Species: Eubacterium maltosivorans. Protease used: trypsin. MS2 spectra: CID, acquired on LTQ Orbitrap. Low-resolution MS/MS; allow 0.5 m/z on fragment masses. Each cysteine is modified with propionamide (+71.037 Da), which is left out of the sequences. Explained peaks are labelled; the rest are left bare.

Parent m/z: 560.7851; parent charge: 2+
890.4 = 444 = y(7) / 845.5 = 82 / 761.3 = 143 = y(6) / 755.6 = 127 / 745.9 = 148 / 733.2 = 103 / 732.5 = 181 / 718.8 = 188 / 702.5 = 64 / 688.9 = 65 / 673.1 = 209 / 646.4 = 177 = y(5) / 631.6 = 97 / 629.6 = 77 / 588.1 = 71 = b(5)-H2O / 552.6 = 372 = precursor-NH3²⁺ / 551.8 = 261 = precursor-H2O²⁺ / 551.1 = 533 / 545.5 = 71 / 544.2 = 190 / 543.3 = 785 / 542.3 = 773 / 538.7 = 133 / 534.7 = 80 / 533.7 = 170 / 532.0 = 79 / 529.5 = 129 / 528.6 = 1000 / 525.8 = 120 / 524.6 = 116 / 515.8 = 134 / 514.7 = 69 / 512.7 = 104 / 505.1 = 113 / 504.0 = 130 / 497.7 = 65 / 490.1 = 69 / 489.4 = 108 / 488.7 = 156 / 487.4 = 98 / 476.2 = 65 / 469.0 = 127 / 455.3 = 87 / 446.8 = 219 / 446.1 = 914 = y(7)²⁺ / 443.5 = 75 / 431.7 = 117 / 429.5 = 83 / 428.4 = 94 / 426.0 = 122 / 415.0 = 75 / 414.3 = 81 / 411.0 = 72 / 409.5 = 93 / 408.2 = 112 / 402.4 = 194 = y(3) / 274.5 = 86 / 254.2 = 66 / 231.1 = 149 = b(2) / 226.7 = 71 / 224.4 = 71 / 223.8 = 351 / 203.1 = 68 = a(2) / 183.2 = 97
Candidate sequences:
  TEEDMIKVR (0.99)
Modifications: none | Molecular formula: C46H81N13O17S | Calculated monoisotopic mass: 1119.5594 Da | Mass error: -3.4 ppm | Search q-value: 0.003 | Neutral mass: 1119.556 Da | Order not fixed by the main ion series: T1-E2, M5-I6, K7-R9